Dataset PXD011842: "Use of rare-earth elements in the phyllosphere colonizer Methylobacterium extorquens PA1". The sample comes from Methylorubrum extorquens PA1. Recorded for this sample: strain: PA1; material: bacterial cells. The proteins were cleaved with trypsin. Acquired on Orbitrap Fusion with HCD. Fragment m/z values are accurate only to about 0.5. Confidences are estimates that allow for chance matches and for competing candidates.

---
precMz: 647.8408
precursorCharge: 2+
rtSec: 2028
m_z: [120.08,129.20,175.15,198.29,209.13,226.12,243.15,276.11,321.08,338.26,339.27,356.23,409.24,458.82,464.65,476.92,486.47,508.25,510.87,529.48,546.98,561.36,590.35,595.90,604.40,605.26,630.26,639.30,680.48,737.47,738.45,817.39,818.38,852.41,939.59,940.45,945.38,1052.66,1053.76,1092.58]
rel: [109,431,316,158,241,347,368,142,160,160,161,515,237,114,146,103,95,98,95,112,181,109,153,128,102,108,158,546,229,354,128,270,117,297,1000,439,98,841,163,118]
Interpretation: NKLSDFTTVNR
Confidence: 99%
PTMs: none
Share of listed intensity explained: 62%
Cleavages seen: 6 of 10
Source protein: DNA gyrase subunit A (gyrA, A0A1P8QMZ6)
Residues: 664-674
Taxon: Methylorubrum extorquens
Measured neutral mass: 1293.667 Da
Residues whose order the peaks leave open: N1-K2, T7-N10
Annotation: y1 +R at 175.15 | y5 at 590.35 | y6 +F at 737.47 | y7 +D at 852.41 | y8 +S at 939.59 | y9 +L at 1052.66 | b2 +NK at 243.15 | b3 +L at 356.23 | b2-NH3 at 226.12 | b3-H2O at 338.26 | b3-NH3 at 339.27 | a10 at 1092.58 | prec-H2O++ at 639.30 | immonium F at 120.08 | y6 isotope at 738.45 | y8 isotope at 940.45 | y9 isotope at 1053.76